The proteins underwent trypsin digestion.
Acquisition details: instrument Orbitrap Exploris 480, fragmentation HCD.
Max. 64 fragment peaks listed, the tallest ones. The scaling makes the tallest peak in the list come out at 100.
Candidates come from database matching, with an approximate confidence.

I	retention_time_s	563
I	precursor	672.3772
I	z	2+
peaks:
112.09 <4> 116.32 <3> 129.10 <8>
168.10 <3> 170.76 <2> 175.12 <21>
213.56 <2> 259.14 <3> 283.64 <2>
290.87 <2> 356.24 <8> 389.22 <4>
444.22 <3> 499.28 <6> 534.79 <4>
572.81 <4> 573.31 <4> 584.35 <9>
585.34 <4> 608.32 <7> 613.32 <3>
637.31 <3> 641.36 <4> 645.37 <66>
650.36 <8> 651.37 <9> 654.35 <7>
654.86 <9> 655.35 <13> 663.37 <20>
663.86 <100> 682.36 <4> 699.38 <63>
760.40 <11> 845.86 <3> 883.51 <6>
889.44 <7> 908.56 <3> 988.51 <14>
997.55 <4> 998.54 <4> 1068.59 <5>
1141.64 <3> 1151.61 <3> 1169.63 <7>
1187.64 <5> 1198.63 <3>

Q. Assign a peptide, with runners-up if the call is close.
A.
1. KARVEDALNATR (0.99)

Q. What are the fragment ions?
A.
112.09 imm(R-NH3)
175.12 y1+
259.14 y2-NH3+
356.24 b3+
444.22 y4-NH3+
499.28 b9++
572.81 y10++
573.31 y10++ isotope
584.35 b5+
608.32 y11++
645.37 y6+
663.37 p-H2O++
663.86 p-NH3++
682.36 b6-NH3+
699.38 b6+
760.40 y7+
883.51 b8+
889.44 y8+
988.51 y9+
997.55 b9+
1068.59 b10+
1141.64 a11+
1169.63 b11+
1198.63 y11-NH3+

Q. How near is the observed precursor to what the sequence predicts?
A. The theoretical m/z is 672.3731, which gives an error of +6.1 ppm.

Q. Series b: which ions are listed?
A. b3, b5, b6, b8, b9, b10 and b11.

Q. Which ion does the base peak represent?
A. That's p-NH3++ at m/z 663.86, in other words the whole peptide after loss of ammonia.